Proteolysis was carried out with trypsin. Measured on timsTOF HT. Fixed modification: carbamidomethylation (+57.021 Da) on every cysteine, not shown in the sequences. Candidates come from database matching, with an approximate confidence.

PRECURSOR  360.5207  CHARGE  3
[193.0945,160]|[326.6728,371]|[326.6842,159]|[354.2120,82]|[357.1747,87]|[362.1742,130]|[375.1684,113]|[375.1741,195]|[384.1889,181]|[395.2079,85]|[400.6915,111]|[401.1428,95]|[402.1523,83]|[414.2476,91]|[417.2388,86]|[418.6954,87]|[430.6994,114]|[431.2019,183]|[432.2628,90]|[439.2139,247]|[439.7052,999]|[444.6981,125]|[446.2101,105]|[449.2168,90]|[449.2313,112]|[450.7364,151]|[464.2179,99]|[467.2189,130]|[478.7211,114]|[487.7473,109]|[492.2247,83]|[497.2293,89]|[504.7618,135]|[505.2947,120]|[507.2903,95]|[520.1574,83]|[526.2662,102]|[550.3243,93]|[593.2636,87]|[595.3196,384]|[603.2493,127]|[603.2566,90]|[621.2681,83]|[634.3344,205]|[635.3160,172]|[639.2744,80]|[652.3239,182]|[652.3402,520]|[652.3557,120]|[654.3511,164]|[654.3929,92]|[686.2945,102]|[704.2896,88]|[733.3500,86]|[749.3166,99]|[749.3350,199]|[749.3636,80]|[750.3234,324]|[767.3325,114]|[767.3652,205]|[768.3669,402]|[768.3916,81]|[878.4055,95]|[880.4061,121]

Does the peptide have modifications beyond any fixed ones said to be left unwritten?
The answer is no.

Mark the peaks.
- 432.2628: y3 +REK
- 595.3196: y4 +Y
- 652.3402: y5 +G
- 326.6728: y5²⁺
- 767.3652: y6 +D
- 384.1889: y6²⁺
- 504.7618: y8²⁺ +LQ
- 467.2189: b8²⁺
- 414.2476: y3-H2O
- 634.3344: y5-H2O
- 635.3160: y5-NH3
- 749.3636: y6-H2O
- 878.4055: y7-NH3
- 439.2139: y7-H2O²⁺
- 439.7052: y7-NH3²⁺
- 357.1747: internal-LQD
- 431.2019: internal-YRE-H2O
- 449.2168: internal-YRE

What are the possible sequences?
1. ALQDGYREK	99%

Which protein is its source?
4Fe-4S ferredoxin-type domain-containing protein (NEF87_003629, A0ABY6HXR5), residues 70 to 78 (shared; other genes: 1).

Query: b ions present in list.
b8.

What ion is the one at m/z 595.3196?
Ion y4 is the peak at m/z 595.3196: the last 4 residues (YREK), charge 1+.

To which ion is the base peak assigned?
Peak m/z 439.7052 -> y7-NH3²⁺: the last 7 residues (QDGYREK), charge 2+ after loss of ammonia.